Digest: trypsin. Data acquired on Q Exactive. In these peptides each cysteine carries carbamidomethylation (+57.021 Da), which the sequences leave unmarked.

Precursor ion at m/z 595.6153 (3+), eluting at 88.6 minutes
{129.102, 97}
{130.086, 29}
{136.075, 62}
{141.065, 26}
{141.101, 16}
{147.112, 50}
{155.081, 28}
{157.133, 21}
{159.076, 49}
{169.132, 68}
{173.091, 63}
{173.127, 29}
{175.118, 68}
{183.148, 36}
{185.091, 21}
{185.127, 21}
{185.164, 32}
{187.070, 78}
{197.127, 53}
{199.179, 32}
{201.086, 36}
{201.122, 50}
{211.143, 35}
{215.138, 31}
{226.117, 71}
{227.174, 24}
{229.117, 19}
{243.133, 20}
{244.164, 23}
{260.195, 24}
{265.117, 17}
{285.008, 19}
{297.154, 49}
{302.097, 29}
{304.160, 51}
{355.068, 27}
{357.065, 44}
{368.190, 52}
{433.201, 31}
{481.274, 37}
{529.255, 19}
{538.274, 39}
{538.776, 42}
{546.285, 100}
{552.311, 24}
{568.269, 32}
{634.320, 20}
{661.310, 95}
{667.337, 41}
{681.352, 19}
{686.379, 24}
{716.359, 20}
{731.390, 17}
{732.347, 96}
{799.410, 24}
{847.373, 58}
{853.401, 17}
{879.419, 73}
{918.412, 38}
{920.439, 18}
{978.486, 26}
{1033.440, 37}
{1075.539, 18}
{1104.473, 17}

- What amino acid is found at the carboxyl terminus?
  It is arginine (R).

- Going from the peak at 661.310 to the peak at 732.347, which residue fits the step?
  Observed difference: 71.037. Matching residue: alanine (A). Residue mass: 71.037.

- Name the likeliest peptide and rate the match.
  AEPQAALADADADLEER, firm

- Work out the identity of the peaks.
  175.118,y1
304.160,y2
433.201,y3
546.285,y4
661.310,y5
732.347,y6
847.373,y7
918.412,y8
1033.440,y9
1104.473,y10
201.086,b2
568.269,b6
681.352,b7
529.255,y4-NH3
920.439,b10-H2O
173.091,a2
297.154,int PQA
302.097,int DAD
368.190,int PQAA
481.274,int PQAAL
552.311,int PQAALA

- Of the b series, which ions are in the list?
  b2, b6 and b7.

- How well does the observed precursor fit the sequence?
  m/z (calc) = 595.6148; error = +0.9 ppm.

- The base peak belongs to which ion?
  The peak at m/z 546.285 is y4: the last 4 residues (LEER), charge 1+.